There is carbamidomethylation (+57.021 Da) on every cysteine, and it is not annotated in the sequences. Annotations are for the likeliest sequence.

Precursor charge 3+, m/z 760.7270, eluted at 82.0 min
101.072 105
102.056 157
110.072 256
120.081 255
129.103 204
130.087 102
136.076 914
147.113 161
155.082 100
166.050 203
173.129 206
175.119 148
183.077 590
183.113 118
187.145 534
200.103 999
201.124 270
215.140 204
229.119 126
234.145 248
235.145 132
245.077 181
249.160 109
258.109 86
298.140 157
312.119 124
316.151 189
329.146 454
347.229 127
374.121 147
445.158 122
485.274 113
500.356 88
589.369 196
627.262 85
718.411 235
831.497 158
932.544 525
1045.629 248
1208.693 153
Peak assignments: 147.113 (y1 +K); 234.145 (y2 +S); 347.229 (y3 +I); 589.369 (y4 +K[+114.0429]); 718.411 (y5 +E); 831.497 (y6 +L); 932.544 (y7 +T); 1045.629 (y8 +I); 1208.693 (y9 +Y); 200.103 (b2 +AQ); 329.146 (b3 +E); 129.103 (y1-H2O); 130.087 (y1-NH3); 183.077 (b2-NH3); 312.119 (b3-NH3); 173.129 (int(SI-CO)); 183.113 (int(SI-H2O)); 187.145 (int(IT-CO)); 201.124 (int(SI)); 215.140 (int(IT)); 229.119 (int(EV)); 245.077 (int(DE)); 258.109 (int(QE)); 298.140 (int(EVS-H2O)); 316.151 (int(EVS)); 374.121 (int(DEE)); 445.158 (int(DEEA)); 485.274 (int(LEK[+114.0429])); 101.072 (immonium Q); 102.056 (immonium E); 136.076 (immonium Y)
Candidate: AQEVSIDEEAYITLEK[+114.0429]ISK
Probability: 99%
Not ruled out: none found
Modified residues: a diglycine remnant of ubiquitin on K16
Chemical formula: C99H162N24O37
Monoisotopic mass: 2279.1533 Da
Bond coverage: 11 of 18
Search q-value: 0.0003
Protein match: Unhealthy ribosome biogenesis protein 2 homolog (URB2, Q14146)
Residues: 775-793
Precursor neutral mass: 2279.159 Da
Order taken from the database: A1-Q2, V4-A10

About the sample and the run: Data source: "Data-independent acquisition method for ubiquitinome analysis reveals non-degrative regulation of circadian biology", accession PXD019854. This sample is of Homo sapiens origin. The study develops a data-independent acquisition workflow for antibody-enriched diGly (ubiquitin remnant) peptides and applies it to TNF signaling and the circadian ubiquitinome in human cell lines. Experimental condition: strain: U2OS; material: cells; treatment: MG132 (proteasome inhibitor); dose: 10 µM; time: 4 h; medium: DMEM with 10% fetal bovine serum; extract: diGly (K-ε-GG) antibody enrichment; fraction: pool P2. The proteins underwent trypsin digestion. For these measurements the instrument was Q Exactive and fragmentation was done by HCD.